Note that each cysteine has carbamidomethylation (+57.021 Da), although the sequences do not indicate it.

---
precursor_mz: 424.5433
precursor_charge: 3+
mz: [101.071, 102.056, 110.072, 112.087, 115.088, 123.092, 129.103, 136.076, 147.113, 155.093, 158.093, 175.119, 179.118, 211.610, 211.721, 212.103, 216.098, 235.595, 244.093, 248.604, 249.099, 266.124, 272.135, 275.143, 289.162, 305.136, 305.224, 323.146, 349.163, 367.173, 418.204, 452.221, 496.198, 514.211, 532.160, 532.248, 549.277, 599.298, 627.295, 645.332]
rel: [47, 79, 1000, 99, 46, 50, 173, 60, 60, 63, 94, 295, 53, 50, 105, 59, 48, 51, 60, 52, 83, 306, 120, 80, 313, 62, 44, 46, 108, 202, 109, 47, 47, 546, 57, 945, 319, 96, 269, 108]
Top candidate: HQTM[Oxidation]LINENR
Conf.: 99%
Competing matches: none found
Modified residues: oxidation on M4
Elemental formula: C51H86N18O18S
Calculated monoisotopic mass: 1270.6088 Da
Mass error: -0.6 ppm
Matched intensity: 78%
Cleavages seen: 8 of 9
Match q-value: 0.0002
From protein: Probable Fe(2+)-trafficking protein (H16_A2344, Q0K981)
Precursor neutral mass: 1270.608 Da
Stretches of unproven order: H1-Q2
Matched peaks: 101.071 (immonium Q), 102.056 (immonium E), 110.072 (immonium H), 112.087 (immonium R-NH3), 158.093 (y1-NH3), 175.119 (y1), 216.098 (internal NE-CO), 244.093 (internal NE), 248.604 (b4-H2O++), 249.099 (b2-NH3), 266.124 (b2), 272.135 (y2-NH3), 289.162 (y2), 349.163 (b3-H2O), 367.173 (b3), 418.204 (y3), 496.198 (b4-H2O), 514.211 (b4), 532.248 (y4), 599.298 (a5), 627.295 (b5), 645.332 (y5)

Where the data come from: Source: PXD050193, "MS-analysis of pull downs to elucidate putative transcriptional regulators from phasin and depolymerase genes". The specimen is from Cupriavidus necator H16. Recorded for this sample: strain: Re2058/pCB113 (derived from H16); material: promoter pull-down eluate from crude protein extract; medium: mineral salts medium with canola oil and urea; treatment: promoter DNA pull-down. Digest: trypsin. The instrument was Q Exactive HF. These are deconvoluted peaks, so an ion of higher charge, the precursor included, can appear at its 1+ m/z.